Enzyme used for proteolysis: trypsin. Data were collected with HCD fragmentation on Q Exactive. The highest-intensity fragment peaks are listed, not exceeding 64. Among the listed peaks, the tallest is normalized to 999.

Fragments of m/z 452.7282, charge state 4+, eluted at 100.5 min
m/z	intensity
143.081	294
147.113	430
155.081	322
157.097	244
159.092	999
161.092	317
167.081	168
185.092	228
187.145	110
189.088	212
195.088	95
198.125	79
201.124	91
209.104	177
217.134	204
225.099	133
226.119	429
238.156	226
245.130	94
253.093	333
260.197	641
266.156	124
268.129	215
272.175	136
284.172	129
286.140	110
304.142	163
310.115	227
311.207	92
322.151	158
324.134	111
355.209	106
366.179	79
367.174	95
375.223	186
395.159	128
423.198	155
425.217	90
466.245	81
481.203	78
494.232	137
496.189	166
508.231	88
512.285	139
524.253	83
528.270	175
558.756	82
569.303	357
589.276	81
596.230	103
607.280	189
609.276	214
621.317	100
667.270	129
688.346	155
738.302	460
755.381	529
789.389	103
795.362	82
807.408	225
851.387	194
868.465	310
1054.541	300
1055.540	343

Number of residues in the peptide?
15 amino acid residues.

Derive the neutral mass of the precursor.
By the relation M = (m/z − 1.00728) × 4, M is 1806.884 Da.

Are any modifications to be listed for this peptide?
No, nothing to report.

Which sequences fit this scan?
FPSTPSHWLWGHDLK
Conf.: confident, 99%
Close rivals: none found

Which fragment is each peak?
* 147.113 = y1
* 260.197 = y2
* 375.223 = y3
* 512.285 = y4
* 569.303 = y5
* 755.381 = y6
* 868.465 = y7
* 1054.541 = y8
* 688.346 = y11²⁺
* 245.130 = b2
* 217.134 = a2
* 268.129 = PST-H2O internal
* 286.140 = PST internal
* 304.142 = PSH-H2O internal
* 310.115 = GHD internal
* 322.151 = PSH internal
* 366.179 = HDL internal
* 423.198 = TPSH internal
* 496.189 = WGHD internal
* 508.231 = PSHW internal
* 607.280 = PSTPSH internal
* 621.317 = PSHWL internal
* 159.092 = W immonium
* 1055.540 = y8 isotope

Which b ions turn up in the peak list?
b2.

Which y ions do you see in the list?
y1, y2, y3, y4, y5, y6, y7, y8 and y11.